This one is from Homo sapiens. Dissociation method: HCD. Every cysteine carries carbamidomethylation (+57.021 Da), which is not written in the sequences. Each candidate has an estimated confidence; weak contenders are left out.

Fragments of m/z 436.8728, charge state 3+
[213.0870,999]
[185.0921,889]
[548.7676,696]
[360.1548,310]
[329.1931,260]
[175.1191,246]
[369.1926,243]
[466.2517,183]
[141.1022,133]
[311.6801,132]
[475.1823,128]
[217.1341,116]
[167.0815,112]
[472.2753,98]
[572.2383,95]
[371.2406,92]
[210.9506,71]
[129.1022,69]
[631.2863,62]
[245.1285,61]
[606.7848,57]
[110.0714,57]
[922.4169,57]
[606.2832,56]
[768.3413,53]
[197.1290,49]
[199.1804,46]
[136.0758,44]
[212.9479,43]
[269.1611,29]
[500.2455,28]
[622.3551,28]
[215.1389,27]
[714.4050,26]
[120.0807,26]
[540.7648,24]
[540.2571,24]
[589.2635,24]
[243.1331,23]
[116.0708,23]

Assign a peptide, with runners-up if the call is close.
PDPFDDRHPGR 99%

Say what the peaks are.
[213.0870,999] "b2"
[185.0921,889] "a2"
[548.7676,696] "y9++"
[360.1548,310] "int. DPF"
[329.1931,260] "y3"
[175.1191,246] "y1"
[369.1926,243] "y6++"
[466.2517,183] "y4"
[141.1022,133] "?"
[311.6801,132] "y5++"
[475.1823,128] "int. DPFD"
[217.1341,116] "int. PF-CO"
[167.0815,112] "?"
[472.2753,98] "?"
[572.2383,95] "b5"
[371.2406,92] "?"
[210.9506,71] "?"
[129.1022,69] "?"
[631.2863,62] "int. PFDDR"
[245.1285,61] "int. PF"
[606.7848,57] "y10++ isotope"
[110.0714,57] "immonium H"
[922.4169,57] "?"
[606.2832,56] "y10++"
[768.3413,53] "int. PFDDRH"
[197.1290,49] "?"
[199.1804,46] "?"
[136.0758,44] "?"
[212.9479,43] "?"
[269.1611,29] "?"
[500.2455,28] "y8++"
[622.3551,28] "y5"
[215.1389,27] "?"
[714.4050,26] "?"
[120.0807,26] "immonium F"
[540.7648,24] "?"
[540.2571,24] "y9-NH3++"
[589.2635,24] "?"
[243.1331,23] "?"
[116.0708,23] "?"

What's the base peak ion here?
The annotation at m/z 213.0870 is b2, which stands for the first 2 residues (PD), charge 1+.

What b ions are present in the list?
b2 and b5.

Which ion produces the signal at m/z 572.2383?
Peak at m/z 572.2383, assigned b5: the first 5 residues (PDPFD), charge 1+.

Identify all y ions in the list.
y1, y3, y4, y5, y6, y8, y9 and y10.